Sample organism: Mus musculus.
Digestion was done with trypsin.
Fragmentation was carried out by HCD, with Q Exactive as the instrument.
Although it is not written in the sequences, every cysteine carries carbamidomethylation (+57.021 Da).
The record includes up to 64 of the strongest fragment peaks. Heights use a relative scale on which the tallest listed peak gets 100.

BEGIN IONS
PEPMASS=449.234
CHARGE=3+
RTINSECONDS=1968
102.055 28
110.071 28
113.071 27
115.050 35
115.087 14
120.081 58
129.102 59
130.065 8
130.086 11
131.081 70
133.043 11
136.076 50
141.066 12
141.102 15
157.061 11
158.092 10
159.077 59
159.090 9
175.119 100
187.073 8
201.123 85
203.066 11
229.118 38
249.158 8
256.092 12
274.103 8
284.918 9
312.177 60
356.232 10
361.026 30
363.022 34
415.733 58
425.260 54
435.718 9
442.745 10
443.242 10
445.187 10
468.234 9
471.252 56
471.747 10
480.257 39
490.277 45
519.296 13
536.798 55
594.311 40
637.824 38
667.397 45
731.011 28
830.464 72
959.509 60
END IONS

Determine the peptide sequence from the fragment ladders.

Neutral precursor mass: 1344.680 Da, from m/z 449.234 at charge 3+.

From the C-terminus, the y series, with water plus one proton (19.018) as its origin:
y1 175.119: +156.101 = R
y2 312.177: +137.058 = H
y3 425.260: +113.083 = L/I
y 667.397: +242.137 = a gap that fits E + L/I, or K + N (order open)
y 830.464: +163.067 = Y
y 959.509: +129.045 = E
Subtracting the last y ion from MH+: 386.18 = an open gap

b ladder from the N-terminus, baseline proton = 1.007:
b2 159.077: +158.070 = a gap that fits A + S, or G + T (order open)
b3 274.103: +115.026 = D

Given the precursor mass, the b ion at 274.103 and the y ion at 959.509 break bonds that are 113.08 apart: L/I

Partial sequence: [gap 158.070]DLEY[gap 242.137]LHR. Each L may be isoleucine.

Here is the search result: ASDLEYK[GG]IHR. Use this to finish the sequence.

AS accounts for the 158.070 gap (calc. 158.069).
K[GG] accounts for the 242.137 gap (calc. 242.138).
Calculated mass 1344.679 Da; observed 1344.680 Da.

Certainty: 0.99
Fragment matches: 175.119 = y1, 201.123 = int. DL-CO, 830.464 = y5, 131.081 = a2, 959.509 = y6, 312.177 = y2, 159.077 = b2, 415.733 = y5^2, 471.252 = y6-H2O^2, 536.798 = y7^2, 425.260 = y3, 136.076 = immonium Y, 667.397 = y4, 594.311 = y8^2, 480.257 = y6^2, 637.824 = y9^2, 229.118 = int. DL, 102.055 = immonium E, 110.071 = immonium H, 141.066 = b2-H2O, 256.092 = b3-H2O, 203.066 = int. SD, 471.747 = y6-NH3^2, 356.232 = int. K[GG]I, 158.092 = y1-NH3, 274.103 = b3